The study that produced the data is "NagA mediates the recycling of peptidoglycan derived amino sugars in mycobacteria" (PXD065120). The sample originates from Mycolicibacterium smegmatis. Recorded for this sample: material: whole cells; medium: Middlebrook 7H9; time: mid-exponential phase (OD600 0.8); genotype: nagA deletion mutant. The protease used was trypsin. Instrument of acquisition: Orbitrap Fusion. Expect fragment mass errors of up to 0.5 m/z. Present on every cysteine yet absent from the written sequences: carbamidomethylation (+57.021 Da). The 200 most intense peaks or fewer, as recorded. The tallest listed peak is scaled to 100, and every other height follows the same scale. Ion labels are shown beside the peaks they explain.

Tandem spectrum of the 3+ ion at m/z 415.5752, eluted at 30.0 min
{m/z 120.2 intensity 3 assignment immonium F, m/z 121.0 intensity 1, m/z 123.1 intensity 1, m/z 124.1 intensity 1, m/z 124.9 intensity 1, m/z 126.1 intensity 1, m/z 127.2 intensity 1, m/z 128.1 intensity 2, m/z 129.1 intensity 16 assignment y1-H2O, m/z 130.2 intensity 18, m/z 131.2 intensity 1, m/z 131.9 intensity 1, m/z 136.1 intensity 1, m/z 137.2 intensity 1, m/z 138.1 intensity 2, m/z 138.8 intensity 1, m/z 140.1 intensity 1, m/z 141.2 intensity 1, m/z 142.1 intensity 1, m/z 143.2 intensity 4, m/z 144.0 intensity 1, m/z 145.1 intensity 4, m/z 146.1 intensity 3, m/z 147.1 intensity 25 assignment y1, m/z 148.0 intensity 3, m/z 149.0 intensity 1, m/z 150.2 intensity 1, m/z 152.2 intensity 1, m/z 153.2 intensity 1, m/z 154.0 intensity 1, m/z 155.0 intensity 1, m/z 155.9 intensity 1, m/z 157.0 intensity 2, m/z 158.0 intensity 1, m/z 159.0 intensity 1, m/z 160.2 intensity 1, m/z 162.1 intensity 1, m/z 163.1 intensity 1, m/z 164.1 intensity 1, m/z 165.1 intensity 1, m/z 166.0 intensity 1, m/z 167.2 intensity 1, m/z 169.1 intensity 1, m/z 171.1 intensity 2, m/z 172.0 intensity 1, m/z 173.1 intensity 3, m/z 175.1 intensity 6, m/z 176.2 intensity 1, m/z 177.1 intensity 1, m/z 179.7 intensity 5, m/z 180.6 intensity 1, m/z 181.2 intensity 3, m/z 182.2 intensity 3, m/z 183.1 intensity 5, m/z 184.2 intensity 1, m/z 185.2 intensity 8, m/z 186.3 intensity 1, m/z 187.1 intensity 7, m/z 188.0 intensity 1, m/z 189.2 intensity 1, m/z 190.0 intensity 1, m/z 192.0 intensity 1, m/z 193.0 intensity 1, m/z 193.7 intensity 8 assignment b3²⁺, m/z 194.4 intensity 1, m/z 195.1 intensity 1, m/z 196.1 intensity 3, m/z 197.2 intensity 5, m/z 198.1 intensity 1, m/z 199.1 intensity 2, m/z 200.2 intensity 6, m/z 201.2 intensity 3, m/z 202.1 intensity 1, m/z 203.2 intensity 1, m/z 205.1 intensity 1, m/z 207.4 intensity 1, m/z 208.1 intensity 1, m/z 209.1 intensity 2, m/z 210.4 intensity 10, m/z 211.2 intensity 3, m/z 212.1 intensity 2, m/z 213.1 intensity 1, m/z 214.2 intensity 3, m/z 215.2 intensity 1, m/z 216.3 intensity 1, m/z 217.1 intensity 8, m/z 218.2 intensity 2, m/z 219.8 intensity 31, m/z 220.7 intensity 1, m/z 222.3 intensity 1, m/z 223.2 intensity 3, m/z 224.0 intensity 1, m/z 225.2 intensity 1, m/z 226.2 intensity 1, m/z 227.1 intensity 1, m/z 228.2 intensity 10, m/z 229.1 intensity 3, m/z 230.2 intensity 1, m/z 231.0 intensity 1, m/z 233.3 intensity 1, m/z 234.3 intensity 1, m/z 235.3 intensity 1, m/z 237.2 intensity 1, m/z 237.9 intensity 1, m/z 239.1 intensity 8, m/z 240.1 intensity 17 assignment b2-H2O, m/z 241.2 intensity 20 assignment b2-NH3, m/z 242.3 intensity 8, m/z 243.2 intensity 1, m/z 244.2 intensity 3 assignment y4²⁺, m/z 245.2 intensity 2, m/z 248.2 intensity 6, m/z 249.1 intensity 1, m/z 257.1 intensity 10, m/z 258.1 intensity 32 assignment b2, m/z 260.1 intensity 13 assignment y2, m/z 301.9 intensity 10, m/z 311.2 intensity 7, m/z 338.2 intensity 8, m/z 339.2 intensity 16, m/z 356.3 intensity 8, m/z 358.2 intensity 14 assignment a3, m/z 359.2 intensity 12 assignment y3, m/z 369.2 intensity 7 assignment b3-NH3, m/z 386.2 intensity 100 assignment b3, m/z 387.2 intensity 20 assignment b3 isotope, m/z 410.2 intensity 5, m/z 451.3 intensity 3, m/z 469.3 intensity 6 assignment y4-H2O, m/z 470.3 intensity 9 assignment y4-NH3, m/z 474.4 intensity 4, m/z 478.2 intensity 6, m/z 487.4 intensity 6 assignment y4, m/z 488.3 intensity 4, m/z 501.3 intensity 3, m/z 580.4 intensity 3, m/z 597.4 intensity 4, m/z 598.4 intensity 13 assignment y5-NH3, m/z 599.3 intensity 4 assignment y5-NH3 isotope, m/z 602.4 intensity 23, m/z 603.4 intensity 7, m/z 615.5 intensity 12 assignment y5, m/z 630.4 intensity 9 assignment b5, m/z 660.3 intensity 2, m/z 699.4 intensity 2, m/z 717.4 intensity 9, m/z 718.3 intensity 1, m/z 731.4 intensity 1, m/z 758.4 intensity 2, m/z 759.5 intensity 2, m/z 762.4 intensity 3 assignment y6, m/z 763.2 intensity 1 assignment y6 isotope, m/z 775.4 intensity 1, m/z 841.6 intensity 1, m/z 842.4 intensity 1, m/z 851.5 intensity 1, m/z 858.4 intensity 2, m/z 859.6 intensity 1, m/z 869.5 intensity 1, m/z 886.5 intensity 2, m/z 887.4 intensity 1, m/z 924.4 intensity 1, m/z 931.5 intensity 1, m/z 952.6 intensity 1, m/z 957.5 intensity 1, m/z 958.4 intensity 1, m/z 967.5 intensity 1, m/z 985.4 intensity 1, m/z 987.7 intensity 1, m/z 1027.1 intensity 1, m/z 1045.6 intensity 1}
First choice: TRQPFQQVIK - very strong, 99%
Mods: none
Chemical formula: C56H93N17O15
Monoisotopic mass: 1243.7037 Da
Explained intensity: 47%
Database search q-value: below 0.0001
Neutral mass: 1243.704 Da
Order taken from the database: T1-R2